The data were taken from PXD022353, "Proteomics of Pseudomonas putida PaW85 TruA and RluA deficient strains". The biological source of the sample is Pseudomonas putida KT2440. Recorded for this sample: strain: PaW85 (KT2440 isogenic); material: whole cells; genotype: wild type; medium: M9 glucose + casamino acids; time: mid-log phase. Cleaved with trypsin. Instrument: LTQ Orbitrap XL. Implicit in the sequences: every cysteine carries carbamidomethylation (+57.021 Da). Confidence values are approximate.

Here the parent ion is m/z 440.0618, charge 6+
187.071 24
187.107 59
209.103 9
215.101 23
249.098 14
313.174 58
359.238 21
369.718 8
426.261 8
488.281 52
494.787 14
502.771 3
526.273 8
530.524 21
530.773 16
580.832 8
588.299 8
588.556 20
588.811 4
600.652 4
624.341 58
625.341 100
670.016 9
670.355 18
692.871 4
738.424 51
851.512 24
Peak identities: 359.238 y3; 488.281 y4; 625.341 y5; 313.174 y5++; 738.424 y6; 369.718 y6++; 851.512 y7; 426.261 y7++; 494.787 y8++; 580.832 y10++; 624.341 y11++; 692.871 y12++; 600.652 y16+++; 670.016 y18+++; 215.101 b2; 187.107 a2; 187.071 DA internal; 209.103 HA internal; 670.355 y18+++ iso1
Likeliest peptide: VDADVQHATSLNHSATHLLHEALR
Assignment confidence: very strong, 99%
Formula: C112H179N37O37
Mass error: +0.3 ppm
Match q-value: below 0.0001
Neutral mass: 2634.327 Da